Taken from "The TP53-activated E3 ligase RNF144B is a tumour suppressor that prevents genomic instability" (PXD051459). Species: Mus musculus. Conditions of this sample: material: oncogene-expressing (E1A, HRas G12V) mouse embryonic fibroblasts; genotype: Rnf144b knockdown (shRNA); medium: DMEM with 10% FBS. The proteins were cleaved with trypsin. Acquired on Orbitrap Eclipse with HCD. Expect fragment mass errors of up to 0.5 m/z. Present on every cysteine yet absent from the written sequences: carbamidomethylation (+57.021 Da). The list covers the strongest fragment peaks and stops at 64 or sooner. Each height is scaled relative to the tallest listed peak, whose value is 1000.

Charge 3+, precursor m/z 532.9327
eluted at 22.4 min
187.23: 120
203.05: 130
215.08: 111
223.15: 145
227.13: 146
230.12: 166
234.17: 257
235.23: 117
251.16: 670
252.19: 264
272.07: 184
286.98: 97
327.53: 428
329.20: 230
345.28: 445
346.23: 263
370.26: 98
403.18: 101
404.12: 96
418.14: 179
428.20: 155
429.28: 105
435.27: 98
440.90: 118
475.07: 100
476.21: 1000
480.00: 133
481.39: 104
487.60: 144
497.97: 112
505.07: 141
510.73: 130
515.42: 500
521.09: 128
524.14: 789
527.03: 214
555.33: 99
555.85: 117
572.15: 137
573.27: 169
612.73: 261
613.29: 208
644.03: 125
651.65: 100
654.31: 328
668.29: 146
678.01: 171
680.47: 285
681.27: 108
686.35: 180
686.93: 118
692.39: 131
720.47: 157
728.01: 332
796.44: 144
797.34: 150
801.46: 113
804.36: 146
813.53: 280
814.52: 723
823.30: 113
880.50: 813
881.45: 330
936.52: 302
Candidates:
1. AATEDTKPEPEVPGR: almost certain, 99%
Modifications: none; Chemical formula: C67H109N19O26; Monoisotopic mass: 1595.7791 Da; Mass error: -1.8 ppm; Intensity explained: 23%; Cleavages seen: 9 of 14; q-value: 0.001; From protein: Rho GTPase-activating protein 31 (Arhgap31, A6X8Z5); Position in protein: 543-557; Precursor neutral mass: 1595.776 Da
Peak annotations: 329.20 = y3 | 428.20 = y4 | 654.31 = y6 | 880.50 = y8 | 440.90 = y8++ | 505.07 = y9++ | 555.33 = y10++ | 728.01 = y13++ | 814.52 = b8 | 521.09 = b10++ | 881.45 = y8 M+1